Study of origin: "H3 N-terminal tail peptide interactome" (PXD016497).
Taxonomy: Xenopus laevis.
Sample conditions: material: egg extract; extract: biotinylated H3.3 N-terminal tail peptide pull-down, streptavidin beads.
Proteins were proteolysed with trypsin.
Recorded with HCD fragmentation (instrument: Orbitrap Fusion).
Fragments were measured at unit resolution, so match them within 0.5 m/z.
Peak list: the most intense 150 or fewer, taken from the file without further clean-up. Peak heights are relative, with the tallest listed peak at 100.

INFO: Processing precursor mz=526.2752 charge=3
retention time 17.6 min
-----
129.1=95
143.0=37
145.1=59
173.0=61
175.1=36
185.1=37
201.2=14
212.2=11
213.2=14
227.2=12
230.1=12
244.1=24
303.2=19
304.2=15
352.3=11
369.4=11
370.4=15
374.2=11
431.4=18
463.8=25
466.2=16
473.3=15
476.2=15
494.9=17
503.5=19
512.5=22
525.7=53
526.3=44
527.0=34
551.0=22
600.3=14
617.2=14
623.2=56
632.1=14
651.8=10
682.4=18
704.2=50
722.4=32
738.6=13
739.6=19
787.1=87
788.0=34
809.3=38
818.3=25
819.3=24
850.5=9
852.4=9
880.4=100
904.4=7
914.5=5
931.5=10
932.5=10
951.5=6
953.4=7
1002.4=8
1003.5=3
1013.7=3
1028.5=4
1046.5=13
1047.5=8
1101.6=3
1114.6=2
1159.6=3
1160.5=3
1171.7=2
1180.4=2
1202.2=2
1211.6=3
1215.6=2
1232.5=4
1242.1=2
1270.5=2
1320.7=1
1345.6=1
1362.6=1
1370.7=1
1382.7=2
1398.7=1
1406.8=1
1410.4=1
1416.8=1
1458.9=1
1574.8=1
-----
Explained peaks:
175.1: y1
303.2: y3
431.4: y4
617.2: y6
818.3: y8
931.5: y9
466.2: y9^2+
1046.5: y10
1159.6: y11
632.1: y12^2+
739.6: y15^2+
600.3: y6-NH3
914.5: y9-NH3
1028.5: y10-H2O
143.0: a2
230.1: a3
651.8: y13-NH3^2+ or y13-H2O^2+
704.2: y7 or y14^2+
1160.5: y11 iso1
Peptide call: VASGCLDINSSVKGAR - 99%
Chemical formula: C64H113N21O23S
Precursor mass error: -0.1 ppm
Share of listed intensity explained: 22%
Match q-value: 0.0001
Precursor neutral mass: 1575.804 Da
Residues whose order the peaks leave open: A2-G4, N9-S10, S11-V12, G14-A15